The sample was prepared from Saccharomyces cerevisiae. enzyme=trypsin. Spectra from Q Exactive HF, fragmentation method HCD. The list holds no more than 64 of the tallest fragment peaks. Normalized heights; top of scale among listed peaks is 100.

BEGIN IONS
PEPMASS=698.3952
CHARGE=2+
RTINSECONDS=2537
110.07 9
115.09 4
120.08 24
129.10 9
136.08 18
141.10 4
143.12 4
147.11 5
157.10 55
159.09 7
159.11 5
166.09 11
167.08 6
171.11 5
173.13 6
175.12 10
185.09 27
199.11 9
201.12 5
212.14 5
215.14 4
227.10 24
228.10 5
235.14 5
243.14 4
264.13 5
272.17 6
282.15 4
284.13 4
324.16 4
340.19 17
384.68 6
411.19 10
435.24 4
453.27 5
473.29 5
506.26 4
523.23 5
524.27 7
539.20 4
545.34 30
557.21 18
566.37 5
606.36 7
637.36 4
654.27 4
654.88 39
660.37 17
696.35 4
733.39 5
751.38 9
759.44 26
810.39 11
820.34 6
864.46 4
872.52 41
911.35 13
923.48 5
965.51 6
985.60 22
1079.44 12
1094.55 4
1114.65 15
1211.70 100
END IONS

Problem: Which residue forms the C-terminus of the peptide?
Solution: R = arginine.

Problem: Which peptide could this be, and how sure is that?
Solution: SPPEILVDGILSR, probability 0.99

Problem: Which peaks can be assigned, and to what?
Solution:
1211.70 → y11
157.10 → a2
872.52 → y8
654.88 → y12++
545.34 → y5
185.09 → b2
759.44 → y7
227.10 → internal-PE
985.60 → y9
340.19 → internal-PEI
660.37 → y6
1114.65 → y10
411.19 → b4
175.12 → y1
199.11 → internal-PE-CO
606.36 → y11++
524.27 → b5
167.08 → b2-H2O
173.13 → internal-LS-CO
264.13 → b3-H2O
453.27 → internal-PEIL
201.12 → internal-LS
171.11 → internal-GI
282.15 → b3
143.12 → internal-GI-CO
324.16 → internal-PPE
637.36 → b6
243.14 → internal-EI
215.14 → internal-EI-CO
506.26 → b5-H2O

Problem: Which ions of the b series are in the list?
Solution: b2, b3, b4, b5 and b6.

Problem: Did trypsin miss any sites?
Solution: No.

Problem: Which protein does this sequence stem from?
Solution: DNA-directed RNA polymerase I subunit RPA49 (RPA49, Q01080), residues 289 to 301.

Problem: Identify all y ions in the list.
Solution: y1, y5, y6, y7, y8, y9, y10, y11 and y12.